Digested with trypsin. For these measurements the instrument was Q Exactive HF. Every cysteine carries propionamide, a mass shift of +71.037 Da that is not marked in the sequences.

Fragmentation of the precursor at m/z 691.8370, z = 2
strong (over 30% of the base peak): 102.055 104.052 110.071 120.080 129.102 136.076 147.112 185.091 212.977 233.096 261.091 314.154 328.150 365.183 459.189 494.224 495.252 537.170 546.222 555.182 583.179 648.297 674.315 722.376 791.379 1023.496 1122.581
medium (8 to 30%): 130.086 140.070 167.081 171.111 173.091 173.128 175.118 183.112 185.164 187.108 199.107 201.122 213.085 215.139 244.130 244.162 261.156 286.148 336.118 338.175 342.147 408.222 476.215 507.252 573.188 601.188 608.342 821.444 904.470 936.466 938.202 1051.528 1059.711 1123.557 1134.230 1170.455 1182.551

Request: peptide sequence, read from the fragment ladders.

The precursor m/z of 691.8370 at charge 2+ translates to a neutral mass of 1381.659 Da.

The y ladder begins at 19.018 (water plus a proton) and is read from the C-terminus:
y1 147.112: +128.094 = K
y2 261.156: +114.044 = N
y3 408.222: +147.066 = F
y4 495.252: +87.030 = S
y5 608.342: +113.090 = L/I
y6 722.376: +114.034 = N
y7 821.444: +99.068 = V
y8 936.466: +115.022 = D
y9 1023.496: +87.030 = S
y10 1122.581: +99.085 = V
Spacing between the final y ion and MH+: 260.09 = maybe E + M; order not shown

These singly charged ions give only part of the sequence: (260.09 Da)VSDVNLSFNK. Mass does not tell L from I, so L stands for either.

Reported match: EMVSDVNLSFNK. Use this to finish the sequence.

260.09 = EM (calculated 260.083)
Whole peptide: calculated 1381.655 Da, measured 1381.659.

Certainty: very high
Peak annotations: 147.112 (y1+), 261.156 (y2+), 408.222 (y3+), 495.252 (y4+), 608.342 (y5+), 722.376 (y6+), 821.444 (y7+), 936.466 (y8+), 1023.496 (y9+), 1122.581 (y10+), 261.091 (b2+), 129.102 (y1-H2O+), 130.086 (y1-NH3+), 244.130 (y2-NH3+), 342.147 (b3-H2O+), 102.055 (a1+), 233.096 (a2+), 104.052 (immonium M), 120.080 (immonium F)